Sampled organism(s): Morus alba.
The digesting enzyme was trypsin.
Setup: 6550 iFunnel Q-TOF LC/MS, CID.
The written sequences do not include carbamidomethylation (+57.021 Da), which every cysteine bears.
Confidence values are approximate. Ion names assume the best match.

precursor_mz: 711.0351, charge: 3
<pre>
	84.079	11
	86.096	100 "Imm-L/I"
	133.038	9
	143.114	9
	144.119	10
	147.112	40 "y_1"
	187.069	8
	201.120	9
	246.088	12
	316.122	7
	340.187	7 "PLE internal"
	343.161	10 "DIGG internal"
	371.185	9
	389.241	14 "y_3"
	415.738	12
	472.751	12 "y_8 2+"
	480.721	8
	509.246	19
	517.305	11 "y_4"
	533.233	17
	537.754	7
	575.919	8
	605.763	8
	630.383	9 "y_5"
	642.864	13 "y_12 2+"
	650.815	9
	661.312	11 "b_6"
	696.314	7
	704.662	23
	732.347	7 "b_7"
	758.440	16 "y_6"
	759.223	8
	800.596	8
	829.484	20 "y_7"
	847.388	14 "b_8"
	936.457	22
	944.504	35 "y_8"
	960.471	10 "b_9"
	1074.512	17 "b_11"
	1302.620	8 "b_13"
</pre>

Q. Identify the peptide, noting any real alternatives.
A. APLESYADIGGLDAQIQEIK, probability 0.99

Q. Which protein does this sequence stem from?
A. 26S proteasome regulatory subunit 4-B-like protein (L484_015161, W9SS15, Morus notabilis), residues 185 to 204; number of other genes with the same peptide: 1.